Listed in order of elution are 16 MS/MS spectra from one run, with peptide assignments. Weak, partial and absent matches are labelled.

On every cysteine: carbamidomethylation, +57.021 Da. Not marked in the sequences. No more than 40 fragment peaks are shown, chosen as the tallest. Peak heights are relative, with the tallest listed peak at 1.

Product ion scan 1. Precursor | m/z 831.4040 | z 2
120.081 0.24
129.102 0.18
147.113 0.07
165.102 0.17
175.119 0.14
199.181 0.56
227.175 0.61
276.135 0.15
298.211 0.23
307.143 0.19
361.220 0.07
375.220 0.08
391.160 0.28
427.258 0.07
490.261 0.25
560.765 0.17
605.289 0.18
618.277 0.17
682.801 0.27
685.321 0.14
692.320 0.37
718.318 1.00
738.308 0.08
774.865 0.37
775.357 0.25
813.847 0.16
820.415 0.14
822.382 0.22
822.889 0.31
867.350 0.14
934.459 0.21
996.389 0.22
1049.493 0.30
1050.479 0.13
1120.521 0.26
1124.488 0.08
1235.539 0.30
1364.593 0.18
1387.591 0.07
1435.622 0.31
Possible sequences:
1. LLAEDADNKSDEVSR, probability 0.99
Marked peaks: 718.32 [y13^2]; 227.18 [b2]; 199.18 [a2]; 774.87 [y14^2]; 692.32 [y6]; 822.89 [parent-NH3^2]; 1435.62 [y13]; 1049.49 [y9]; 1235.54 [y11]; 682.80 [y12^2]; 1120.52 [y10]; 490.26 [y4]; 298.21 [b3]; 934.46 [y8]; 1364.59 [y12]; 605.29 [y5]; 618.28 [y11^2]; 560.77 [y10^2]; 175.12 [y1]; 820.42 [y7]; 361.22 [y3]; 427.26 [b4]

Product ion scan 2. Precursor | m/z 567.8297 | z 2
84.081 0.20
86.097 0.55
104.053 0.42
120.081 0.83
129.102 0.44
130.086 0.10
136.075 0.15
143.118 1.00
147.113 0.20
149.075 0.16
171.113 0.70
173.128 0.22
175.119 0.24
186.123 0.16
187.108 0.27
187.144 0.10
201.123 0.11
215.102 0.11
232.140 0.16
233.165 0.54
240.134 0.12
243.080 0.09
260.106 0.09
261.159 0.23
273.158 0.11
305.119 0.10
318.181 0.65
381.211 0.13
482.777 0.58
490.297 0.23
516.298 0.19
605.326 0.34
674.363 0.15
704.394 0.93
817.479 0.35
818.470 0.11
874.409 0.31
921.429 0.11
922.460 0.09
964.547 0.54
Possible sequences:
1. AVFIVDTNKK, probability 0.99
Marked peaks: 143.12 [a2]; 704.39 [y6]; 120.08 [immonium F]; 171.11 [b2]; 318.18 [b3]; 482.78 [y8^2]; 86.10 [immonium L/I]; 233.17 [internal FI-CO]; 964.55 [y8]; 129.10 [y1-H2O]; 817.48 [y7]; 605.33 [y5]; 187.11 [internal VD-CO]; 261.16 [internal FI]; 490.30 [y4]; 147.11 [y1]; 84.08 [immonium K-NH3]; 215.10 [internal VD]; 130.09 [y1-NH3]

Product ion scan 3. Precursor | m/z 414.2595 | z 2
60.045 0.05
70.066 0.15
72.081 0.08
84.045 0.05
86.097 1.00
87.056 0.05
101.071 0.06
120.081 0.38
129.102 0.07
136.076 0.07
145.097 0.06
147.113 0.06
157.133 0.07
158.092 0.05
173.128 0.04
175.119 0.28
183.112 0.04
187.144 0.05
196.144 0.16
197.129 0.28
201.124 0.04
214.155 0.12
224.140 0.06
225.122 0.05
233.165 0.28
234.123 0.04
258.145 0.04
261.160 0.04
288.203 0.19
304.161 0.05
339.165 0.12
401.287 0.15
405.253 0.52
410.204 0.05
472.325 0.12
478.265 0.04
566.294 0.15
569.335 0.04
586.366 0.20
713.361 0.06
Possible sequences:
1. QLNALLR, probability 0.99
Marked peaks: 86.10 [immonium L/I]; 405.25 [parent-H2O^2]; 175.12 [y1]; 586.37 [y5]; 288.20 [y2]; 401.29 [y3]; 339.17 [b3-NH3]; 214.16 [a2]; 472.33 [y4]; 101.07 [a1]; 224.14 [b2-H2O]; 225.12 [b2-NH3]; 84.05 [immonium Q-NH3]; 87.06 [immonium N]; 158.09 [y1-NH3]; 410.20 [b4-NH3]

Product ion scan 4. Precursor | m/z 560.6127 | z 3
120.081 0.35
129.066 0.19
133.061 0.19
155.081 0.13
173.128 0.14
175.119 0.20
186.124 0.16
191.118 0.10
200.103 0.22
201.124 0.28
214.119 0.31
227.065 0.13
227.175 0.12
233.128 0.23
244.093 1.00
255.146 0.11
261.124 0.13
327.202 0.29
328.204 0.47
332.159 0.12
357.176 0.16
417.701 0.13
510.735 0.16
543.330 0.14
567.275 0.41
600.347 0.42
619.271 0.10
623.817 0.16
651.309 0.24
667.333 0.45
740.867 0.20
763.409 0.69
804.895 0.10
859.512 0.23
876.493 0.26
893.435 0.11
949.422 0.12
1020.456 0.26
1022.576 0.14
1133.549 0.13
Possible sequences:
1. AGAFSIIADSKEEADR, probability 0.99
Marked peaks: 667.33 [y12^2]; 567.28 [y10^2]; 120.08 [immonium F]; 1020.46 [y9]; 200.10 [b3]; 740.87 [y13^2]; 175.12 [y1]; 129.07 [b2]; 510.74 [y9^2]; 623.82 [y11^2]; 417.70 [y7^2]; 1133.55 [y10]; 949.42 [y8]; 804.90 [y15^2]; 619.27 [y5]

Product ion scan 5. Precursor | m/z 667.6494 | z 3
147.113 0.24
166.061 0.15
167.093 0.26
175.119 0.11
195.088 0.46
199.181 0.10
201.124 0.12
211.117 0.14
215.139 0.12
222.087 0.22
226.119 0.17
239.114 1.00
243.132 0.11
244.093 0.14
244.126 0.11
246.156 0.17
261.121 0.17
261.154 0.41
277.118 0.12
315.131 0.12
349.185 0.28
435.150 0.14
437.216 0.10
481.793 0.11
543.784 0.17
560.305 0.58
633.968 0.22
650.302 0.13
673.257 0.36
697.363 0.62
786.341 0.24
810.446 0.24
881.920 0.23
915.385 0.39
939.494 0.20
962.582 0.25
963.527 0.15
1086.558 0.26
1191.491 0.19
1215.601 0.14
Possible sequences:
1. THGDFDLEFEIHGLENK, probability 0.99
Marked peaks: 239.11 [b2]; 697.36 [y6]; 560.31 [y5]; 195.09 [internal HG]; 261.15 [y2]; 915.39 [b8]; 673.26 [b6]; 349.19 [y6^2]; 1086.56 [y9]; 167.09 [internal HG-CO]; 786.34 [b7]; 810.45 [y7]; 147.11 [y1]; 881.92 [y15^2]; 633.97 [y16^3]; 939.49 [y8]; 1191.49 [b10]; 543.78 [y9^2]; 1215.60 [y10]; 435.15 [internal GDFD]; 211.12 [a2]; 244.09 [internal EN]; 215.14 [internal LE-CO]; 277.12 [internal EF]; 243.13 [internal LE]; 244.13 [y2-NH3]; 437.22 [internal EIHG]

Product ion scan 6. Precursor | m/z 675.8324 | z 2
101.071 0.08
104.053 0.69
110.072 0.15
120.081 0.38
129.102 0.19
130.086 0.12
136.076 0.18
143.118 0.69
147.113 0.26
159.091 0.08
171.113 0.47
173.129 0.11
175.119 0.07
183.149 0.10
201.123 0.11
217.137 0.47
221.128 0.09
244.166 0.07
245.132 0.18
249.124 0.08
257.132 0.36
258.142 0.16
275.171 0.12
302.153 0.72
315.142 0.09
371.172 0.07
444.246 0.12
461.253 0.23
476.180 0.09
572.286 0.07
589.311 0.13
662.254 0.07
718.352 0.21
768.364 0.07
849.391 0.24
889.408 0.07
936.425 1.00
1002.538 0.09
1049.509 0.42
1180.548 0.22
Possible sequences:
1. GIMLSMEQWQK, probability 0.99
Marked peaks: 936.43 [y7]; 302.15 [b3]; 104.05 [immonium M]; 143.12 [a2]; 217.14 [internal IM-CO]; 171.11 [b2]; 1049.51 [y8]; 147.11 [y1]; 849.39 [y6]; 461.25 [y3]; 1180.55 [y9]; 718.35 [y5]; 129.10 [y1-H2O]; 245.13 [internal IM]; 258.14 [y2-NH3]; 589.31 [y4]; 275.17 [y2]; 130.09 [y1-NH3]; 173.13 [internal LS-CO]; 201.12 [internal LS]; 315.14 [internal QW]; 476.18 [internal SMEQ]; 159.09 [immonium W]; 101.07 [immonium Q]; 572.29 [y4-NH3]

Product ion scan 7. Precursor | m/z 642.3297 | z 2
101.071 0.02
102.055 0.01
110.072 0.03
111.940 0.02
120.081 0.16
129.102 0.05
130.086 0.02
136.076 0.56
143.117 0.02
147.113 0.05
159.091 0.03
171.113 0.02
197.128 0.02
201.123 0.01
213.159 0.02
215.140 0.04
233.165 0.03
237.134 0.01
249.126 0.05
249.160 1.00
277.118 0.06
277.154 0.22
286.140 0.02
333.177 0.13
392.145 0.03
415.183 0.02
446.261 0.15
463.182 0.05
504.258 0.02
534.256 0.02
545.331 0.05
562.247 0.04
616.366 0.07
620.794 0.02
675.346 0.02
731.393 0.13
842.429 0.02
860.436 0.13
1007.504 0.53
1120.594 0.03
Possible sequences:
1. YIFEDAVLGEK, probability 0.99
Marked peaks: 249.16 [a2]; 136.08 [immonium Y]; 1007.50 [y9]; 277.15 [b2]; 120.08 [immonium F]; 446.26 [y4]; 860.44 [y8]; 731.39 [y7]; 333.18 [y3]; 616.37 [y6]; 277.12 [internal FE]; 249.13 [internal FE-CO]; 129.10 [y1-H2O]; 463.18 [internal FEDA]; 545.33 [y5]; 147.11 [y1]; 392.15 [internal FED]; 1120.59 [y10]; 286.14 [internal DAV]; 842.43 [y8-H2O]; 143.12 [internal AV-CO]; 415.18 [internal EDAV]; 213.16 [internal VL]; 130.09 [y1-NH3]; 171.11 [internal AV]; 504.26 [y9^2]; 102.06 [immonium E]

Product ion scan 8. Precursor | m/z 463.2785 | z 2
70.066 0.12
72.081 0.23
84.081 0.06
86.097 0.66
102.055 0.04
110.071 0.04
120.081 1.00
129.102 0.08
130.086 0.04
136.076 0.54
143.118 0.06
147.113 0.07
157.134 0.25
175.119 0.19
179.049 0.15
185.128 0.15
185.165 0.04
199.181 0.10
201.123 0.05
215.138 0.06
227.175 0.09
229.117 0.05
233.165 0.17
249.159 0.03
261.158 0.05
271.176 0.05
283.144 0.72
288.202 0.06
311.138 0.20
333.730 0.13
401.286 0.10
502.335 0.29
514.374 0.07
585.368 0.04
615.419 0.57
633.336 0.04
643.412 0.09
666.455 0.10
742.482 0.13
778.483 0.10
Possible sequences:
1. FYLTLIR, probability 0.50
2. FYITLLR, probability 0.50
The I/L forms fit the peaks equally well.
Marked peaks (top candidate): 120.08 [immonium F]; 283.14 [a2]; 86.10 [immonium L/I]; 615.42 [y5]; 136.08 [immonium Y]; 502.34 [y4]; 311.14 [b2]; 175.12 [y1]; 401.29 [y3]; 778.48 [y6]; 199.18 [internal LI-CO]; 227.18 [internal LI]; 288.20 [y2]; 215.14 [internal LT]; 271.18 [y2-NH3]

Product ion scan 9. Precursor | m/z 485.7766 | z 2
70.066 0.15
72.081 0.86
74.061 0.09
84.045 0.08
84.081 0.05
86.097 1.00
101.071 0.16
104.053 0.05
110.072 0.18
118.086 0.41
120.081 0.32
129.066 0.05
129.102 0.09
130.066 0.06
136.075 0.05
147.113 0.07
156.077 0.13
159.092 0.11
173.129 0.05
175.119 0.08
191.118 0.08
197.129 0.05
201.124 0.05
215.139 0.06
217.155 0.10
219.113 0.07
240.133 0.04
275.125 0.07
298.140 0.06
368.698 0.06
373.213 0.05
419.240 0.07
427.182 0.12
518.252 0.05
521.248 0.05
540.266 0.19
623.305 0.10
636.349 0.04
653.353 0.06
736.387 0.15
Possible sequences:
1. IPAEEITVV, probability 0.98
Marked peaks: 86.10 [immonium L/I]; 72.08 [immonium V]; 118.09 [y1]; 540.27 [b5]; 736.39 [b7-H2O]; 70.07 [immonium P]; 427.18 [internal PAEE]; 217.16 [y2]; 74.06 [immonium T]; 84.05 [immonium E-H2O]; 298.14 [internal PAE]; 653.35 [b6]; 215.14 [internal IT]; 201.12 [internal TV]; 197.13 [internal IT-H2O]; 173.13 [internal TV-CO]

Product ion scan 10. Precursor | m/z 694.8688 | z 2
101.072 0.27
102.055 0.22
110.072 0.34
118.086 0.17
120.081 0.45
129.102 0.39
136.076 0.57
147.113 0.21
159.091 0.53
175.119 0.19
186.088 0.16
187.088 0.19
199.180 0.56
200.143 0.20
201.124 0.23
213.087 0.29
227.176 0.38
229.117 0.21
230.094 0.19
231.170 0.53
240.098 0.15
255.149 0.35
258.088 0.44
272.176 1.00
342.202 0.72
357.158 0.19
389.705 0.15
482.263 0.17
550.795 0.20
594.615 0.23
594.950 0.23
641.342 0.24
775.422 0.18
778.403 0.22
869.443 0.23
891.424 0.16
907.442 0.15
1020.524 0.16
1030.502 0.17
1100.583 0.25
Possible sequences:
1. LLDLSASSNEQLV, probability 0.90
Marked peaks: 342.20 [b3]; 199.18 [a2]; 231.17 [y2]; 227.18 [b2]; 101.07 [immonium Q]; 102.06 [immonium E]; 118.09 [y1]; 1030.50 [b10]

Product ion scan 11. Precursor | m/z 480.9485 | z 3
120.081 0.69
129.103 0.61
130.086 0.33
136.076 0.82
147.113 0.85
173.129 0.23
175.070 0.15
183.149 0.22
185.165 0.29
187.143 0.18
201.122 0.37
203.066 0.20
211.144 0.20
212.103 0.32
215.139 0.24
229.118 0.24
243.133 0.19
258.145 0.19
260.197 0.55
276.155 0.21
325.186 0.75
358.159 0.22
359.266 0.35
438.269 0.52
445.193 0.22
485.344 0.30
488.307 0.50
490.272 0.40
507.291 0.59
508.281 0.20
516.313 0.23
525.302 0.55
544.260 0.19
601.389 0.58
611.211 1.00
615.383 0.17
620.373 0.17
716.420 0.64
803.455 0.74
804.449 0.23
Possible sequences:
1. NPIISISDLEVLK, probability 0.99
Marked peaks: 147.11 [y1]; 325.19 [b3]; 803.46 [y7]; 716.42 [y6]; 129.10 [y1-H2O]; 507.29 [b5-H2O]; 601.39 [y5]; 525.30 [b5]; 260.20 [y2]; 438.27 [b4]; 488.31 [y4]; 201.12 [internal IS]; 359.27 [y3]; 130.09 [y1-NH3]; 212.10 [b2]; 229.12 [internal DL]; 215.14 [internal LE-CO]; 173.13 [internal IS-CO]; 183.15 [internal PI-CO]; 445.19 [internal SDLE]; 358.16 [internal DLE]; 211.14 [internal PI]; 203.07 [internal SD]; 508.28 [b5-NH3]; 243.13 [internal LE]; 620.37 [b6-H2O]; 175.07 [internal SD-CO]

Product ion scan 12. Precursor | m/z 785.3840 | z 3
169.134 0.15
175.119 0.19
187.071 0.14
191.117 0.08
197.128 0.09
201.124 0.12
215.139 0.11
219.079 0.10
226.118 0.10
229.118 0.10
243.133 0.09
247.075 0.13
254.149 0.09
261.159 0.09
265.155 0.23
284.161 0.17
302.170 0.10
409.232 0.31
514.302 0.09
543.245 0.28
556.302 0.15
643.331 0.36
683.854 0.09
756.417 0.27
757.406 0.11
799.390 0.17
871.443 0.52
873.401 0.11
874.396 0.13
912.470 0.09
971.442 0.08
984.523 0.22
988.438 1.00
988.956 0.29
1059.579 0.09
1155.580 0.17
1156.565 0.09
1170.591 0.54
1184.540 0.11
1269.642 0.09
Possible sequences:
1. [Acetyl]-MIKVDEDDPVGEIDLSFPHR, probability 0.99
Marked peaks: 988.44 [b8]; 1170.59 [y10]; 871.44 [y7]; 643.33 [y5]; 409.23 [y3]; 543.25 [b9^2]; 756.42 [y6]; 984.52 [y8]; 175.12 [y1]; 169.13 [internal PV-CO]; 556.30 [y4]; 187.07 [internal GE]; 201.12 [internal LS]; 1184.54 [b10]; 873.40 [b7]; 215.14 [internal EI-CO]; 229.12 [internal ID]; 197.13 [internal PV]; 254.15 [internal PVG]; 243.13 [internal EI]; 1269.64 [y11]; 514.30 [b4]; 683.85 [y12^2]

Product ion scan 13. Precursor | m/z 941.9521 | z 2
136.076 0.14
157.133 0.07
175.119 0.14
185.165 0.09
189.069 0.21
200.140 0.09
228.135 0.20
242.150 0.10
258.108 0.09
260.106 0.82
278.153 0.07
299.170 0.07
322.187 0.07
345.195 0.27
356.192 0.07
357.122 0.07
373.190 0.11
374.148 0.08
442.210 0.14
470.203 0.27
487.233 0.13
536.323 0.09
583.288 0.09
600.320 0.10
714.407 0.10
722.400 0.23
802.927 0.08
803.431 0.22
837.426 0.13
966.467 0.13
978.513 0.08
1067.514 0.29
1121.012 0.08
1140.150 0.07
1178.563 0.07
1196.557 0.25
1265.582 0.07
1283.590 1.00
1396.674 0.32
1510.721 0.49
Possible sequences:
1. MGAINLSETEDWTLFR, probability 0.99
Marked peaks: 1283.59 [y10]; 260.11 [b3]; 1510.72 [y12]; 1396.67 [y11]; 1067.51 [y8]; 470.20 [b5-NH3]; 345.20 [a4]; 1196.56 [y9]; 722.40 [y5]; 189.07 [b2]; 228.14 [internal IN]; 175.12 [y1]; 837.43 [y6]; 487.23 [b5]; 966.47 [y7]; 373.19 [b4]; 600.32 [b6]; 242.15 [internal GAI]; 200.14 [internal IN-CO]; 583.29 [b6-NH3]; 536.32 [y4]; 322.19 [y2]; 299.17 [internal AIN]; 1265.58 [y10-H2O]; 356.19 [internal GAIN]

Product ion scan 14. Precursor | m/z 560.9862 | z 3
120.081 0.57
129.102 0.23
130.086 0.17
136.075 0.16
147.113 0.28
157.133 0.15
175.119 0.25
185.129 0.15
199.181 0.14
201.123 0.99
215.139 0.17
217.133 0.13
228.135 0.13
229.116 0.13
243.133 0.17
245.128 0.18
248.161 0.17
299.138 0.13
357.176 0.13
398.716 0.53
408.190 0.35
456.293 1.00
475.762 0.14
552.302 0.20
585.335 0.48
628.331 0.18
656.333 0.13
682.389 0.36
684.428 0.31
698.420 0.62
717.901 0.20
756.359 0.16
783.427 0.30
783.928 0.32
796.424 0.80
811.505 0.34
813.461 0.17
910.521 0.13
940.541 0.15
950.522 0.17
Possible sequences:
1. LADTINLEIIEPLAR, probability 0.90
Marked peaks: 456.29 [y4]; 698.42 [y6]; 585.34 [y5]; 811.51 [y7]; 175.12 [y1]; 628.33 [b6]; 185.13 [b2]; 940.54 [y8]; 157.13 [a2]; 357.18 [internal NLE]

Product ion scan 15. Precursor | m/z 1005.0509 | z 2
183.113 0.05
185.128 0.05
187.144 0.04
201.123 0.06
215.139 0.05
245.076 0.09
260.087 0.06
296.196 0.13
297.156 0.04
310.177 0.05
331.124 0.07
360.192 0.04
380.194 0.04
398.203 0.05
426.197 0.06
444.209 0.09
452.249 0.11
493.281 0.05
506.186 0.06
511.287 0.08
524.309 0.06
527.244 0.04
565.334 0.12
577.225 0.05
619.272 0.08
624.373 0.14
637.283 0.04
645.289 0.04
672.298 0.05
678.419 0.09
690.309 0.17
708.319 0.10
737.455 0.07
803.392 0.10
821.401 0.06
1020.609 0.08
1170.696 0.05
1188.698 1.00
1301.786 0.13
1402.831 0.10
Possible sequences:
1. LASGDYTLPAGATIIIGTFK, probability 0.90
Marked peaks: 1188.70 [y12]; 690.31 [b7-H2O]; 1301.79 [y13]; 565.33 [y5]; 452.25 [y4]; 803.39 [b8-H2O]; 1402.83 [y14]; 708.32 [b7]; 678.42 [y6]; 444.21 [b5]; 511.29 [internal PAGATI]; 1020.61 [y10]; 331.12 [internal ASGD]; 260.09 [internal SGD]; 821.40 [b8]; 426.20 [b5-H2O]; 398.20 [internal PAGAT]; 185.13 [b2]; 1170.70 [y12-H2O]; 215.14 [internal TL]; 297.16 [internal PAGA]; 187.14 [internal TL-CO]

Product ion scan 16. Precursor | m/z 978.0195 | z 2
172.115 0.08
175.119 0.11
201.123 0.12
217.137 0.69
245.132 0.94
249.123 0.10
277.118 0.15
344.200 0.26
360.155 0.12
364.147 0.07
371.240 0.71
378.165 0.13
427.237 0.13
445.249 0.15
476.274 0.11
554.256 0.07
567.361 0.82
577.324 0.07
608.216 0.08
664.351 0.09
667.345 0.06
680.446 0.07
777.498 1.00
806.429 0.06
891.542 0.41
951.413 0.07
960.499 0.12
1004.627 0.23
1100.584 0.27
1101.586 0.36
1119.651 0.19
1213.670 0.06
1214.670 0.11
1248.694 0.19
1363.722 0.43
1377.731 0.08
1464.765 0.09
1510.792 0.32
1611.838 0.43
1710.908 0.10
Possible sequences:
1. MLVTFDEDLNPLPVPVR, probability 0.99
Marked peaks: 777.50 [y7]; 245.13 [b2]; 567.36 [y5]; 371.24 [y3]; 217.14 [a2]; 1363.72 [y12]; 1611.84 [y14]; 891.54 [y8]; 1510.79 [y13]; 344.20 [b3]; 1004.63 [y9]; 1248.69 [y11]; 1119.65 [y10]; 445.25 [b4]; 427.24 [b4-H2O]; 201.12 [internal VT]; 175.12 [y1]; 249.12 [internal TF]; 1710.91 [y15]; 680.45 [y6]; 951.41 [b8]; 806.43 [y14^2]

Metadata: Species sampled: Psylliodes chrysocephalus. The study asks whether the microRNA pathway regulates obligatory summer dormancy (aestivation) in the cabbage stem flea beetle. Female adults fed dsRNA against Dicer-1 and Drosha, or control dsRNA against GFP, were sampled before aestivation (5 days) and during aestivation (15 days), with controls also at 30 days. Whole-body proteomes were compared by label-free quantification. Recorded for this sample: material: whole body, adult females (pool of 4). Protein cleavage by trypsin. Instrument used: Q Exactive. Fragmentation used: HCD.